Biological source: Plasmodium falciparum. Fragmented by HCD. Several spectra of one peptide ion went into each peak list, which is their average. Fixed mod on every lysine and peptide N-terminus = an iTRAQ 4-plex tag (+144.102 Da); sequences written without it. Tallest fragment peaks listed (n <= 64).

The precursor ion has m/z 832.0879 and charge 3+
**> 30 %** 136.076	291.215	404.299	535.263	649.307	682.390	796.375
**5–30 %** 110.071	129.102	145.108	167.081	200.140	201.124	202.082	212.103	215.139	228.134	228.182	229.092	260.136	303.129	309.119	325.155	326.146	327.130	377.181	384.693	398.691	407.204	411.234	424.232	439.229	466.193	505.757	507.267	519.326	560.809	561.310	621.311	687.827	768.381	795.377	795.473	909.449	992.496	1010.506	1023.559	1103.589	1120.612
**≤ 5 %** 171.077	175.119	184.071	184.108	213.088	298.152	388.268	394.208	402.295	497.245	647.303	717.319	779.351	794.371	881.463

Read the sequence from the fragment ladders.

With a charge of 3+, the precursor at m/z 832.0879 amounts to 2493.242 Da as a neutral molecule.

The y series goes from the C-terminus, and its starting value is water plus a proton (19.018):
y1 291.215: +272.197 = K(+144.10)
y2 404.299: +113.084 = L/I
y3 519.326: +115.027 = D
y4 682.390: +163.064 = Y
y5 795.473: +113.083 = L/I
y7 1023.559: +228.086 = a gap (could be M + P, or N + N, in either order)
y8 1120.612: +97.053 = P
Remainder from the last y ion to MH+: 1373.64 = a stretch of undetermined residues

b series, reading in from the N-terminus, initial value a proton (1.007):
b1 260.136: +259.129 = D with the terminal +144.10
b2 407.204: +147.068 = F
b3 535.263: +128.059 = Q
b4 649.307: +114.044 = N
b5 796.375: +147.068 = F
b7 1010.506: +214.131 = a gap (could be L/I + T, in either order)

Across the two ladders, b 1010.506 to the complement of y 1120.612: 364.14 = a stretch of undetermined residues

Reading, N- to C-terminus: DFQNF[gap 214.131][gap 364.14]P[gap 228.086]LYDLK (unresolved stretches are given as masses). Mass does not tell L from I, so L stands for either.

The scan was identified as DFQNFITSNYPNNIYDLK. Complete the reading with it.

Gap 214.131 -> IT (214.132)
Gap 364.14 -> SNY (364.138)
Gap 228.086 -> NN (228.086)
Its calculated mass is 2493.242 Da, and the precursor gives 2493.242.

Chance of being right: 99%
Annotated peaks: y2 404.299, b4 649.307, b5 796.375, y1 291.215, Imm-Y 136.076, y4 682.390, b3 535.263, internal-PNN 326.146, y8 1120.612, y3 519.326, internal-PN 212.103, a5 768.381, y5 795.473, b1 260.136, cleaved tag 145.108, internal-PNNI 439.229, b2 407.204, internal-SN 202.082, a3 507.267, b7-H2O 992.496, y8++ 560.809, a4 621.311, y7 1023.559, internal-IT 215.139, internal-NN 229.092, internal-NI 228.134, b7 1010.506, internal-TSNY 466.193, internal-TSN 303.129, internal-NI-CO 200.140, y8-NH3 1103.589, internal-PNNIYD 717.319, internal-SN-H2O 184.071, internal-PN-CO 184.108, b5-NH3 779.351